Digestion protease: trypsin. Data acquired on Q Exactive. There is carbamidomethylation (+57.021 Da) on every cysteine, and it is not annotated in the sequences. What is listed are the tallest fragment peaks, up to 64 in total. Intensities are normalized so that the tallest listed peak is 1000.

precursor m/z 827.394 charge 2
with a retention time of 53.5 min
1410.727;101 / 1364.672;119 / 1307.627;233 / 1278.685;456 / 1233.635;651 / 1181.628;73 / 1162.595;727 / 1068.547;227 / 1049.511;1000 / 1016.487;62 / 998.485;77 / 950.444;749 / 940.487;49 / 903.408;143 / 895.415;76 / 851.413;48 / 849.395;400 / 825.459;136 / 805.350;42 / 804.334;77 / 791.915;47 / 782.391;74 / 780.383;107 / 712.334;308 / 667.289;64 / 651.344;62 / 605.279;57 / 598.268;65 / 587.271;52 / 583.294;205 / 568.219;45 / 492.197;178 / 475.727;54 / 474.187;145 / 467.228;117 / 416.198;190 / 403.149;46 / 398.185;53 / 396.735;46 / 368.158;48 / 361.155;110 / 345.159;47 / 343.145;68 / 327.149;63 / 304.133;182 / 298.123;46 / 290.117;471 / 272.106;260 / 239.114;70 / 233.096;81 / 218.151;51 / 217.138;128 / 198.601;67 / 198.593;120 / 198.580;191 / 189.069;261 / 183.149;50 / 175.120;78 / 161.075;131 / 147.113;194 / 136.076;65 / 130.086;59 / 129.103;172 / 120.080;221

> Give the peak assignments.
147.113 is y1, 218.151 is y2, 583.294 is y5, 712.334 is y6, 849.395 is y7, 950.444 is y8, 475.727 is y8 2+, 1049.511 is y9, 1162.595 is y10, 1233.635 is y11, 1364.672 is y12, 189.069 is b2, 290.117 is b3, 492.197 is b5, 605.279 is b6, 129.103 is y1-H2O, 130.086 is y1-NH3, 416.198 is y7-H2O 2+, 272.106 is b3-H2O, 403.149 is b4-H2O, 474.187 is b5-H2O, 587.271 is b6-H2O, 161.075 is a2, 233.096 is internal MT, 239.114 is internal TH, 304.133 is internal TMA, 368.158 is internal THE, 467.228 is internal VTHE, 120.080 is imm F

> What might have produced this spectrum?
GMTMAIVTHEMSFAK
Probability: 99%